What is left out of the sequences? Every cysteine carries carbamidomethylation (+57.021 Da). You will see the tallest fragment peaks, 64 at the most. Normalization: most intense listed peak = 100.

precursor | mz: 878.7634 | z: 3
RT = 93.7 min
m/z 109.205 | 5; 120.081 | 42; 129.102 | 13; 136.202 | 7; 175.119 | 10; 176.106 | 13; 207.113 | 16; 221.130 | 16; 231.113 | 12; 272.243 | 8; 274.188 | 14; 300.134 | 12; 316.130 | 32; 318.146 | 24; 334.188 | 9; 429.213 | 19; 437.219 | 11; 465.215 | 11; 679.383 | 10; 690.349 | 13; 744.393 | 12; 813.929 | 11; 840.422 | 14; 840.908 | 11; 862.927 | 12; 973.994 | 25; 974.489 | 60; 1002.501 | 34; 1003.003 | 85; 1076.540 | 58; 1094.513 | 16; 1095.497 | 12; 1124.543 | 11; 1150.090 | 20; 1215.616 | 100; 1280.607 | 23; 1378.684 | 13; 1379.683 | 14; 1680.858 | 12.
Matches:
1) FTSFFGPGITAEVGKGEN[Deamidated]DLYEVR, likely
Precursor neutral mass: 2633.268 Da
Peak identities:
m/z 109.205 | 5 unknown; 120.081 | 42 immonium F; 129.102 | 13 unknown; 136.202 | 7 unknown; 175.119 | 10 y1; 176.106 | 13 unknown; 207.113 | 16 unknown; 221.130 | 16 a2; 231.113 | 12 b2-H2O; 272.243 | 8 unknown; 274.188 | 14 y2; 300.134 | 12 unknown; 316.130 | 32 unknown; 318.146 | 24 b3-H2O; 334.188 | 9 unknown; 429.213 | 19 unknown; 437.219 | 11 unknown; 465.215 | 11 b4-H2O; 679.383 | 10 y5; 690.349 | 13 y12++; 744.393 | 12 unknown; 813.929 | 11 unknown; 840.422 | 14 unknown; 840.908 | 11 y15++; 862.927 | 12 unknown; 973.994 | 25 unknown; 974.489 | 60 y18++; 1002.501 | 34 unknown; 1003.003 | 85 y19++; 1076.540 | 58 y20++; 1094.513 | 16 unknown; 1095.497 | 12 y9; 1124.543 | 11 unknown; 1150.090 | 20 unknown; 1215.616 | 100 unknown; 1280.607 | 23 y11; 1378.684 | 13 unknown; 1379.683 | 14 y12; 1680.858 | 12 unknown.

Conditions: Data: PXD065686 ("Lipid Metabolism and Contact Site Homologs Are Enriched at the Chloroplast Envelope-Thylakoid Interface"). This one is from Lathyrus oleraceus. Sample conditions: material: chloroplast membrane fraction; extract: sucrose gradient membrane fraction, in-gel tryptic digest. Protease used: trypsin. Recorded on Orbitrap Eclipse.